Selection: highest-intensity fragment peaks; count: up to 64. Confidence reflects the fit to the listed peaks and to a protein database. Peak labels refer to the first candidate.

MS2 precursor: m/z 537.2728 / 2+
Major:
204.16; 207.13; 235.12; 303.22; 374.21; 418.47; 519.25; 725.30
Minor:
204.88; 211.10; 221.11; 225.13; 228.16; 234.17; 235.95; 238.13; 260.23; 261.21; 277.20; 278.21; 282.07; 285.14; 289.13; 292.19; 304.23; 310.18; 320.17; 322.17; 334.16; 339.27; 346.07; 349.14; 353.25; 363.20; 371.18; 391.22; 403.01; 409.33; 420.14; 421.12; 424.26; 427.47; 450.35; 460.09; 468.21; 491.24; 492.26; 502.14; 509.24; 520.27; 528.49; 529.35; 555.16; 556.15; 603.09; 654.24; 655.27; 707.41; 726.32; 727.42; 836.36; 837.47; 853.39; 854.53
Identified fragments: 221.11 b2; 234.17 y2; 349.14 b3; 353.25 y3-H2O; 363.20 y7++; 371.18 y3; 418.47 y8-H2O++; 420.14 b4; 421.12 b4 M+1; 468.21 y4; 502.14 b5-NH3; 519.25 b5; 520.27 b5 M+1; 555.16 y5; 556.15 y5 M+1; 654.24 y6; 655.27 y6 M+1; 725.30 y7; 726.32 y7 M+1; 836.36 y8-NH3; 837.47 y8-NH3 M+1; 853.39 y8; 854.53 y8 M+1
Top candidate: GYQAVSPHSK (very high)
Calculated monoisotopic mass: 1072.5302 Da | Explained intensity: 28% | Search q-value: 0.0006 | Protein: Quinol oxidase subunit 2 (qoxA, P34957) | Taxon: Bacillus subtilis | Peptide ends: one end was not made by the enzyme | Order not fixed by the main ion series: G1-Y2, S9-K10

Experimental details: The origin of the sample is Bacillus subtilis subsp. subtilis NCIB 3610 = ATCC 6051 = DSM 10. Sample conditions: strain: NCIB 3610; material: pellicle biofilm cells; time: 28 h. Enzyme used for proteolysis: trypsin. The data were collected using HCD fragmentation. Fragment m/z values are accurate only to about 0.5.